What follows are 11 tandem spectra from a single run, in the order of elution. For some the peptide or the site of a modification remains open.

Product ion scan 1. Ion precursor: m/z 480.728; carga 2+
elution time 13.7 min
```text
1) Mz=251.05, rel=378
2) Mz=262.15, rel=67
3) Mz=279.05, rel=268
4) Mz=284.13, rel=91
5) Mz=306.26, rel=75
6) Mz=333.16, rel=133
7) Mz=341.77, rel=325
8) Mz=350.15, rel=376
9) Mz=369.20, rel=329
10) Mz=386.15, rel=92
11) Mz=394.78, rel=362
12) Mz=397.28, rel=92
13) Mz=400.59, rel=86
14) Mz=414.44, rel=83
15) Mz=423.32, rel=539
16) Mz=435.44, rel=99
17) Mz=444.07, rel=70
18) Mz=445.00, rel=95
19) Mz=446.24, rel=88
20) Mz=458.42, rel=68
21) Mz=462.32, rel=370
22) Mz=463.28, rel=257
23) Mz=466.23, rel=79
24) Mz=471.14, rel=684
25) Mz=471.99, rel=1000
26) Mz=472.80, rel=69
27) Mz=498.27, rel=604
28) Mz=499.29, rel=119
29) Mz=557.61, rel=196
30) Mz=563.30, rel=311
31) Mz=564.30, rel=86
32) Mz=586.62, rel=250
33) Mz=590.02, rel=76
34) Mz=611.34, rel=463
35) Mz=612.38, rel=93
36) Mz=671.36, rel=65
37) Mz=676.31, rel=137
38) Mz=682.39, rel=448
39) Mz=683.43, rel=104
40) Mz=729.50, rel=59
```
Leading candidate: DYAIEHGR, probability 99%
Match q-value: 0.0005
Source protein: Isocitrate dehydrogenase [NADP] (icd, P39126)
Protein's organism: Bacillus subtilis
Fragment ions:
471.99  p-18^2+
498.27  y4
423.32  y7^2+
611.34  y5
682.39  y6
251.05  a2
350.15  b3
369.20  y3
341.77  y6^2+
279.05  b2
463.28  b4
499.29  y4 iso1
683.43  y6 iso1
612.38  y5 iso1
306.26  y5^2+
262.15  b2-17
729.50  b6

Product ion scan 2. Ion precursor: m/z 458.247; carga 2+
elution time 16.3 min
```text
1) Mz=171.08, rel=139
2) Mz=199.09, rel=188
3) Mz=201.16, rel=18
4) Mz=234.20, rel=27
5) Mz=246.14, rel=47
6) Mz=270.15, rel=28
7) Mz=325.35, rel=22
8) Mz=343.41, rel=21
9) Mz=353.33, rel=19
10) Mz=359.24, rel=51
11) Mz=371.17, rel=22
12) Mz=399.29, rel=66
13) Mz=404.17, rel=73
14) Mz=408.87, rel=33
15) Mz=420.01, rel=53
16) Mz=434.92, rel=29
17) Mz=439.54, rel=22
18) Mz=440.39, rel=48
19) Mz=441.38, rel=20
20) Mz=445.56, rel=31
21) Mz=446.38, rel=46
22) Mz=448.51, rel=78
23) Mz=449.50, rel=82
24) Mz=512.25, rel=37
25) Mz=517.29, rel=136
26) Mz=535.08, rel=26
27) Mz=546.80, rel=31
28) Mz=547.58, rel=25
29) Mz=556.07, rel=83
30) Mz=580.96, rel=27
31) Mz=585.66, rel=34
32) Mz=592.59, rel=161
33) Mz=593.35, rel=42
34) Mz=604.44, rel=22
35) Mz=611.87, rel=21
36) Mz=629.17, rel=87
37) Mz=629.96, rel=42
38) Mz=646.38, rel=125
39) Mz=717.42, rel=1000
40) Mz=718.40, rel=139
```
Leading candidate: VVAEINDR, probability 99%
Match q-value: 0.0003
Source protein: Pyruvate dehydrogenase E1 component subunit beta (pdhB, P21882)
Protein's organism: Bacillus subtilis
Fragment ions:
717.42  y6
199.09  b2
718.40  y6 iso1
171.08  a2
517.29  y4
646.38  y5
449.50  p-18^2+
404.17  y3
399.29  b4
359.24  y6^2+
512.25  b5
408.87  y7^2+
270.15  b3

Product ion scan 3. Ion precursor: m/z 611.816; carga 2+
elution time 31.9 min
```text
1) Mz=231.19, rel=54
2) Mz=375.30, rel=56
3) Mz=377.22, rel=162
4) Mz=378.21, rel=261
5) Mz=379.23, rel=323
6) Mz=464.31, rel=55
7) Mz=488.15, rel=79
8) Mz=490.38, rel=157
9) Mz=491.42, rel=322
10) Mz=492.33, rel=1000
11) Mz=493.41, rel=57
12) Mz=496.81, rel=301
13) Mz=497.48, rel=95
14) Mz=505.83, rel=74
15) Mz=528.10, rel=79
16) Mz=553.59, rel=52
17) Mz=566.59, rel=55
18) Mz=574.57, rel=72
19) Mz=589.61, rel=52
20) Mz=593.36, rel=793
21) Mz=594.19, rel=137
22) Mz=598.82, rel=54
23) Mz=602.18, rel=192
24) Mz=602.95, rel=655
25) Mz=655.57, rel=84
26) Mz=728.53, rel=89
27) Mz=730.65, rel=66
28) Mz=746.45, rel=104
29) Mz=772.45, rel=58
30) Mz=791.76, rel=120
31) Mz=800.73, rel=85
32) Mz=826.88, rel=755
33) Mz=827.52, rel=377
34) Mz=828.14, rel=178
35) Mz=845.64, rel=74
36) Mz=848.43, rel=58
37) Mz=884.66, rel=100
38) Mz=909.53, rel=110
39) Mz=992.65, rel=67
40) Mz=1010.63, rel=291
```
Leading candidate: VLTYEEIAER, probability 99%
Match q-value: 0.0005
Source protein: RNA polymerase sigma factor SigA (sigA, P06224)
Protein's organism: Bacillus subtilis
Fragment ions:
602.95  p-18^2+
1010.63  y8
909.53  y7
746.45  y6
728.53  y6-18
488.15  y4
505.83  y8^2+
992.65  y8-18
848.43  b7
375.30  y3

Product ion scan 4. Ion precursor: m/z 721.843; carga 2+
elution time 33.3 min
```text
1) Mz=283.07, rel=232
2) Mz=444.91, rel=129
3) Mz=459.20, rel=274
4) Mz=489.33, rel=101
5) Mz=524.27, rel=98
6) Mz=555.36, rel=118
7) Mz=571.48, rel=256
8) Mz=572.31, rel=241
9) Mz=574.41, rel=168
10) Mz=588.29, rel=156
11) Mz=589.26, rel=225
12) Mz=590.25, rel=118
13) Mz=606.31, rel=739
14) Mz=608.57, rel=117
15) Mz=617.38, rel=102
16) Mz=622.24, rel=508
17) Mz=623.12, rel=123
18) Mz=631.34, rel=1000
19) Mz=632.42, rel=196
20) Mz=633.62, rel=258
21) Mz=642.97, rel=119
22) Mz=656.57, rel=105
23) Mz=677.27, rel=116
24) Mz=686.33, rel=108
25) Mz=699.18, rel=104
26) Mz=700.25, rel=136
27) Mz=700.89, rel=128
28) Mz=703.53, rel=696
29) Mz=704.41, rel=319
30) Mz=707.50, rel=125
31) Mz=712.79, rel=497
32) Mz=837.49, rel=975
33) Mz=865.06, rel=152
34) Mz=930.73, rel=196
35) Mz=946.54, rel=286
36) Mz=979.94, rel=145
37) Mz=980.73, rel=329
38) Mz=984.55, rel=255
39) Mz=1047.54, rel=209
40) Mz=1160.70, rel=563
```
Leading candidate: ASDGKFPGGETLTY, probability 99%
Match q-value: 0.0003
Source protein: ABC transporter guanosine-binding protein NupN (nupN, O05252)
Protein's organism: Bacillus subtilis
Fragment ions:
631.34  b13^2+
837.49  y8
606.31  b6
703.53  b7
1160.70  b12
712.79  p-18^2+
704.41  b7 iso1
946.54  b10
459.20  b5
984.55  y9
283.07  y2
589.26  b6-17
1047.54  b11
588.29  b6-18
642.97  y12^2+
686.33  b7-17 or y13^2+

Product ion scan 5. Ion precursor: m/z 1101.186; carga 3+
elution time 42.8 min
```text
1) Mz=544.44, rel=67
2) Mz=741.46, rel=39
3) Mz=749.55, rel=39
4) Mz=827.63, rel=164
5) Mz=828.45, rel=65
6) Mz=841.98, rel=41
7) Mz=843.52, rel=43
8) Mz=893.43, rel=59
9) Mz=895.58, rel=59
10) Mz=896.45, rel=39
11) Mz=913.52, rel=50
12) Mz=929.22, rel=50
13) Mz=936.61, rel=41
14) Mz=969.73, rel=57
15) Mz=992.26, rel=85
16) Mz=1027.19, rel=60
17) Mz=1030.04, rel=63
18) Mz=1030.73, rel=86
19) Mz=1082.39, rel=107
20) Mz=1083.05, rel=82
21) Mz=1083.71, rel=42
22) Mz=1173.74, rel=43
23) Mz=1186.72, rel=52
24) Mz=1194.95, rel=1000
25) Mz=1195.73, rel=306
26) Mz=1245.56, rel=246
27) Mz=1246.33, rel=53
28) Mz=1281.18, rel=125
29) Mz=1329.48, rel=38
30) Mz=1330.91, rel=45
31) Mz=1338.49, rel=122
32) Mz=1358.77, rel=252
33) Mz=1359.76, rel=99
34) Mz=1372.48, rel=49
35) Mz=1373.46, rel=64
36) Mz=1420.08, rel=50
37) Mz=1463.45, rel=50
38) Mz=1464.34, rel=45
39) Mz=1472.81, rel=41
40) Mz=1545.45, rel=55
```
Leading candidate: LVYSYDATPQYQ[Deamidated]SMPDAVIAPRNTDEISR, probability 15%; or LVYSYDATPQYQSMPDAVIAPRN[Deamidated]TDEISR, probability 15%; or LVYSYDATPQ[Deamidated]YQSMPDAVIAPRNTDEISR, probability 10%
Too few site-determining ions to place the modification firmly.
Fragment ions (best match):
1194.95  y21^2+
1245.56  y22^2+
827.63  y15^2+
1281.18  y23^2+
1338.49  y24^2+
1082.39  y19^2+
1030.73  y27^3+
544.44  y9^2+
1545.45  y27^2+
913.52  b8
1420.08  y25^2+
936.61  y17^2+
741.46  b6

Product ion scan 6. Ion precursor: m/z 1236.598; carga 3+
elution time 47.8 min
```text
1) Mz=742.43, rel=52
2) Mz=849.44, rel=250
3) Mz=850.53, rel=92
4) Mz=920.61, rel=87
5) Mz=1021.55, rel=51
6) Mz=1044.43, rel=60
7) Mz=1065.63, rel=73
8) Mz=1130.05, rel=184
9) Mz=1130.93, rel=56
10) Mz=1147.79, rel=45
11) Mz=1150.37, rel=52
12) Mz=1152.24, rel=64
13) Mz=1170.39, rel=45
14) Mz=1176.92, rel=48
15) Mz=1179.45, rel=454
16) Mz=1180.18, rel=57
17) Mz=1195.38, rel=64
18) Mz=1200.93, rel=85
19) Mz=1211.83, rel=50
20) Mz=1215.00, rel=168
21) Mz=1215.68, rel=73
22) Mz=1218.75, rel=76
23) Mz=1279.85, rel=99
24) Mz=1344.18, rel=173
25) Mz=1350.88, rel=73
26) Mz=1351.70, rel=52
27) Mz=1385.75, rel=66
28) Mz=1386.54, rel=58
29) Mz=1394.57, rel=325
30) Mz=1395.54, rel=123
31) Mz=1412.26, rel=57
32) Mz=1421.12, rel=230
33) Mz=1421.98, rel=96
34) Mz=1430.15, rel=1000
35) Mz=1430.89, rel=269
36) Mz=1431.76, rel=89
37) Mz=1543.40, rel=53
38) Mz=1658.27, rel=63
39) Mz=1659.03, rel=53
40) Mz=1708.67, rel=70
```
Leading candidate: LLTSKMADAILEAKQ[Deamidated]GEEEAEVAEETAPETETTTA, probability 70%
Fragment ions:
1430.15  b27^2+
1179.45  b22^2+
1394.57  b26^2+
849.44  y8
1130.05  b21^2+
1344.18  b25^2+
1279.85  y12 or b24^2+
850.53  y8 iso1
920.61  y9
1350.88  y13
1065.63  b20^2+
1543.40  b29^2+
1351.70  y13 iso1
1211.83  y23^2+

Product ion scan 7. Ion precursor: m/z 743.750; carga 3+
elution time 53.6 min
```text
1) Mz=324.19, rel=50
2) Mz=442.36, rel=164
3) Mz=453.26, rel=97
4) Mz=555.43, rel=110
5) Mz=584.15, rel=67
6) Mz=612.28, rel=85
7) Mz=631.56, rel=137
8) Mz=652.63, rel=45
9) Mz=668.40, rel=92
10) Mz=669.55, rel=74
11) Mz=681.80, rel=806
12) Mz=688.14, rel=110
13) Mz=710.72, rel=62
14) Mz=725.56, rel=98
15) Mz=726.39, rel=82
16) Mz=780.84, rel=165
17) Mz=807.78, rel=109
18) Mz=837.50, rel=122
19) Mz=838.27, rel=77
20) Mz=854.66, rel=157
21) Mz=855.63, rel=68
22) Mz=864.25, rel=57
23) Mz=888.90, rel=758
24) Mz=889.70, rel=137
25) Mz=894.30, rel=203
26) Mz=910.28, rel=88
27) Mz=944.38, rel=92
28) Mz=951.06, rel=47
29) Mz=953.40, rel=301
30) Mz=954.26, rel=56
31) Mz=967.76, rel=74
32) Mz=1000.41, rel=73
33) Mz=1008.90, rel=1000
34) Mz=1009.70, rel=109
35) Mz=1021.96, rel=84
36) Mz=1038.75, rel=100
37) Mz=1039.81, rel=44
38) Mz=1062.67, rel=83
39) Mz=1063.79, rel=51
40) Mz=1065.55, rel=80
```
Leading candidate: SVHEPLQ[Deamidated]TGIKAIDALIPIGR, probability 80%; or SVHEPLQTGIKAIDALIPIGR as its M+1 isotope, probability 5%
Source protein: ATP synthase subunit alpha (atpA, P37808)
Protein's organism: Bacillus subtilis
Fragment ions (best match):
681.80  y19^3+
888.90  y17^2+
953.40  y18^2+
442.36  y4
854.66  y8
837.50  y8-17
555.43  y5
1038.75  y10
453.26  b4
668.40  y6
1021.96  y19^2+
1062.67  y20-18^2+
967.76  y9
855.63  y8 iso1
584.15  y11^2+
710.72  y14-18^2+
324.19  b3
1039.81  y10 iso1

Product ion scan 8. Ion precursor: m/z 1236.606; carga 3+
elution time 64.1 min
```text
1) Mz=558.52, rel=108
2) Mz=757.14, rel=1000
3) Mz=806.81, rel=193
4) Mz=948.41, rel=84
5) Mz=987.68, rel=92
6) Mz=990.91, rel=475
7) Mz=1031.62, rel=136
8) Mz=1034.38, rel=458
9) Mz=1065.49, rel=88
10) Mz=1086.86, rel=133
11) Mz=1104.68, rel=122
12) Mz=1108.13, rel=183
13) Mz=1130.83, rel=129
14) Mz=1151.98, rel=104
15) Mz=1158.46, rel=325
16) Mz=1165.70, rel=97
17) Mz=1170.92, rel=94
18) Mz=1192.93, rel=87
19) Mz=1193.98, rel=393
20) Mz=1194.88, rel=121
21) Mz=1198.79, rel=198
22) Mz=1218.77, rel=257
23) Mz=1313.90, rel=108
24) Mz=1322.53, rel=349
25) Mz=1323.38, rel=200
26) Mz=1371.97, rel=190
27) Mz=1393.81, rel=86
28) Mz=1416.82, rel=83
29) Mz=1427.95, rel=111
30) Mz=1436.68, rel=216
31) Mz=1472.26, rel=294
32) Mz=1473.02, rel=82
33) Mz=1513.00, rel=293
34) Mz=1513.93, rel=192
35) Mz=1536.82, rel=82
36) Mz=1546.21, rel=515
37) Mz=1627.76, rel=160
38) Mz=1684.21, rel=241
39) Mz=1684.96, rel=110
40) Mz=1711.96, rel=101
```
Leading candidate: NPENYFAEVEQATFSPGTLVPGIDVSPDKMLQ[Deamidated]GR, probability 35%
Fragment ions:
1546.21  y29^2+
990.91  y19^2+
1034.38  y20^2+
1193.98  y23^2+
1322.53  y25^2+
1158.46  y22^2+
1472.26  y28^2+
1684.21  y31^2+
1436.68  y27^2+
1198.79  y33^3+
1108.13  y21^2+
1627.76  y30^2+
1427.95  y27-18^2+
1313.90  y25-18^2+
948.41  b8-17
1416.82  y13
1536.82  y29-18^2+

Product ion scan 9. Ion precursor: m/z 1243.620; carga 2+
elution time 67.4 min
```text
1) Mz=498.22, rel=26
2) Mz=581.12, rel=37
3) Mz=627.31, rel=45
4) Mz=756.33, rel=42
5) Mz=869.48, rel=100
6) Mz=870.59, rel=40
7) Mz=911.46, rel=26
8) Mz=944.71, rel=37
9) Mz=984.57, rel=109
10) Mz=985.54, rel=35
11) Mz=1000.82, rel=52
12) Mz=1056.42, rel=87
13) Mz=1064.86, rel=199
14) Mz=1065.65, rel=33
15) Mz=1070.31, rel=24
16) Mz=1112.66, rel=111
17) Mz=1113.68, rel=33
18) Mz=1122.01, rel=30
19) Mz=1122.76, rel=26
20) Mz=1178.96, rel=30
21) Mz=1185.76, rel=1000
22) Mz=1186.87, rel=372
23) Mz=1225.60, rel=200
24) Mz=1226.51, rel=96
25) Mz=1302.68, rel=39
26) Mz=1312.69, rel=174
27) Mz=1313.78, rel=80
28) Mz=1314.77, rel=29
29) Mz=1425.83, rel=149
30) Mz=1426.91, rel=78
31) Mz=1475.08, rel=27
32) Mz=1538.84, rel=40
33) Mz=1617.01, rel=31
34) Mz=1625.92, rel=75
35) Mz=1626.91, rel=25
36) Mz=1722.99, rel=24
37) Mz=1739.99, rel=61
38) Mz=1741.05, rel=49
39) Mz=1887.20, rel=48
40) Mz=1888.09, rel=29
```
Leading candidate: ELDQLFNSILSLKDLEEC[Carbamidomethyl]YR as its M+1 isotope, probability 98%
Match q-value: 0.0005
Source protein: Uncharacterized protein YerC (yerC, Q7BVT7)
Protein's organism: Bacillus subtilis
Fragment ions:
1225.60  y9
1064.86  y17^2+
1312.69  y10
1425.83  y11
1112.66  y8
984.57  y7
869.48  y6
1226.51  y9 iso1
1313.78  y10 iso1
1426.91  y11 iso1
1625.92  y13
1739.99  y14
1000.82  y16^2+
1741.05  y14 iso1
627.31  y4
756.33  y5
1538.84  y12
985.54  y7 iso1
1113.68  y8 iso1
1617.01  b14
1178.96  y19^2+
498.22  y3
1626.91  y13 iso1
1722.99  y14-17

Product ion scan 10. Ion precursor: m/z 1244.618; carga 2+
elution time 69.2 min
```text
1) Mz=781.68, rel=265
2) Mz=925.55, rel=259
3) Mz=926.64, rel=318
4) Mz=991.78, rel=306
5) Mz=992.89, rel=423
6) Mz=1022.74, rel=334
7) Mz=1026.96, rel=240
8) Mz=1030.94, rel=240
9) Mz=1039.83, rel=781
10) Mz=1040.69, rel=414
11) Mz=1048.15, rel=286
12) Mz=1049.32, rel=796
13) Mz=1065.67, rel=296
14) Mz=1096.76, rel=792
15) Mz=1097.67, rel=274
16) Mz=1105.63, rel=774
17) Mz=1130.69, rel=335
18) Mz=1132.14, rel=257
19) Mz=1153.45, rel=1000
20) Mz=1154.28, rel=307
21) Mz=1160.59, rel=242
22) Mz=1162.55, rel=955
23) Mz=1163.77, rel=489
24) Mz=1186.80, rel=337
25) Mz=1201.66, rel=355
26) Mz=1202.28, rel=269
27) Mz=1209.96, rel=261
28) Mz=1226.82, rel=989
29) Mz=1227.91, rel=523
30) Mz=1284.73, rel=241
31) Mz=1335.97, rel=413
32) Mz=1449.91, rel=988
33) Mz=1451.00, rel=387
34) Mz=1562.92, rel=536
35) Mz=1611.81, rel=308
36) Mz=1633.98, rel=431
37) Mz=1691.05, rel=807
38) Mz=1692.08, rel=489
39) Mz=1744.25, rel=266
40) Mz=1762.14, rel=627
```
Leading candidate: LINDGDVAGAINTAFDHTGVDILF, probability 90%
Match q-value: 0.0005
Source protein: Fructose-1,6-bisphosphatase class 2 (glpX, Q03224)
Protein's organism: Bacillus subtilis
Fragment ions:
1449.91  y13
1691.05  y16
1049.32  b21^2+
1039.83  b11
1762.14  y17
1562.92  y14
1163.77  y10
1692.08  y16 iso1
1633.98  y15
1040.69  b11 iso1
1335.97  y12
1451.00  y13 iso1
1022.74  b11-17
926.64  b10
991.78  b20^2+
1065.67  y21-18^2+
781.68  b8-17

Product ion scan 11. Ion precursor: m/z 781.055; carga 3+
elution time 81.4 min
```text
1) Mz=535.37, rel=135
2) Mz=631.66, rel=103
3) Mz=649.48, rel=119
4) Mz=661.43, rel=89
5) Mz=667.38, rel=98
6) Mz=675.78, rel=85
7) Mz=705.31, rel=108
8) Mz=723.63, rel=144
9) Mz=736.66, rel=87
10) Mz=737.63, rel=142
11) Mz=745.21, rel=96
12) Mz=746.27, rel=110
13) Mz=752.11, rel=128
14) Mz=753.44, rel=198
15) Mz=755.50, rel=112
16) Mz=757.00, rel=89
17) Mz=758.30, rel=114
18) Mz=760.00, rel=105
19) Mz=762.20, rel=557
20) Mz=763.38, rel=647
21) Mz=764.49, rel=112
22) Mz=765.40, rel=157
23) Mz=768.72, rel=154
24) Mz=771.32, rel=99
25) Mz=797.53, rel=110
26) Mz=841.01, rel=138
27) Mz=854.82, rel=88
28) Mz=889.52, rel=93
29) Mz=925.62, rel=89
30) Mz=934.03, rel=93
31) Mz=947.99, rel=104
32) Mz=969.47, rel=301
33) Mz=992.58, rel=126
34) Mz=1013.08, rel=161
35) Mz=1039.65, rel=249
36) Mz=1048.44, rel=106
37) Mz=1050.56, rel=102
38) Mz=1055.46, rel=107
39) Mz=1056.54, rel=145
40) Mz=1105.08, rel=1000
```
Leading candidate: YATAEEVANTIVFLASDAASAIN, probability 60%
Fragment ions:
1105.08  b22^2+
762.20  b14^2+
969.47  b19^2+
1013.08  b20^2+
841.01  b16^2+
797.53  b15^2+
746.27  b7-18
705.31  b13^2+
1048.44  b21^2+
1050.56  b10
934.03  b18^2+
661.43  y7

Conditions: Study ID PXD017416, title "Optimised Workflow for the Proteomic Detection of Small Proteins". Organism: Bacillus subtilis subsp. subtilis str. 168. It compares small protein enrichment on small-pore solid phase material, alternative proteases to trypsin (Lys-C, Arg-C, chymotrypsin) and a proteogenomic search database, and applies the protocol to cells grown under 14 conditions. Experimental condition: strain: 168 trp+; material: cells (intracellular proteins); extract: Arg-C digest; method: LTQ Orbitrap Elite, CID. Proteins were subjected to digestion with trypsin. Fragmentation type: CID. Expect fragment mass errors of up to 0.5 m/z.